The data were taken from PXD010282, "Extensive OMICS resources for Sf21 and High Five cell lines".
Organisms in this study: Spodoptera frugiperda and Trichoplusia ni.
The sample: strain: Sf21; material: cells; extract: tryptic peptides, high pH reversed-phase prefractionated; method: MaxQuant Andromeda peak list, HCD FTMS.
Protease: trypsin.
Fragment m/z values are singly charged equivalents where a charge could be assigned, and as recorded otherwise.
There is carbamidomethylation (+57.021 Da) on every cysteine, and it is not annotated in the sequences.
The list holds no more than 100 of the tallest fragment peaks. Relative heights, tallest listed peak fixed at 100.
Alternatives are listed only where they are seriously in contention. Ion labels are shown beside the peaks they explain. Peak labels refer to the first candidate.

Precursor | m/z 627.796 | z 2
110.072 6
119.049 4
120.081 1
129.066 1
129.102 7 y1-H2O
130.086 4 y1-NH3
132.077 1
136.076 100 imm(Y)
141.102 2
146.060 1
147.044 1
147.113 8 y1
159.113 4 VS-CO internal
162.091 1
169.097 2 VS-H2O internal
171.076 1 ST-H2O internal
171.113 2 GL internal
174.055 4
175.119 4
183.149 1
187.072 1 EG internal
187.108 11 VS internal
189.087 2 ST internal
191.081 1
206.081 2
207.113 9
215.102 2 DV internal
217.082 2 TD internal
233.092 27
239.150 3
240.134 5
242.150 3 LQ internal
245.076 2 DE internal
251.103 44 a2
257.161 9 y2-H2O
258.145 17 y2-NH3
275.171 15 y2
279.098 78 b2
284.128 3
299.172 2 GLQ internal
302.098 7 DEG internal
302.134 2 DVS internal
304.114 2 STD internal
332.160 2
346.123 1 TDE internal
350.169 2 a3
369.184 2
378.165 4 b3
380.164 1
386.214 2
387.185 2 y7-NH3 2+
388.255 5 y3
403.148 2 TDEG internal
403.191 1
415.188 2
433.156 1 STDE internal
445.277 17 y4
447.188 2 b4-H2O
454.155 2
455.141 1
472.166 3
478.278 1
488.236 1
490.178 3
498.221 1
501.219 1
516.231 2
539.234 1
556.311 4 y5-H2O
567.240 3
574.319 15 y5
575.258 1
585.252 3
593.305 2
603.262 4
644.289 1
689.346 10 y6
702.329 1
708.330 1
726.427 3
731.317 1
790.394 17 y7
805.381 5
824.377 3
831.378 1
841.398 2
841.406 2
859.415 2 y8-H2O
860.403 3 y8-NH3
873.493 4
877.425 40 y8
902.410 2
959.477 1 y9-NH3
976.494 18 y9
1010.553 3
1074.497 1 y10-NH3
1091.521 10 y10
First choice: YDVSTDEGLQK
ID confidence: very high, 99%
Other contenders: none in contention
Modified residues: none; Elemental formula: C53H83N13O22; Share of listed intensity explained: 77%; Bonds covered: 10 of 10; Precursor neutral mass: 1253.577 Da; Residues the ladder does not order: none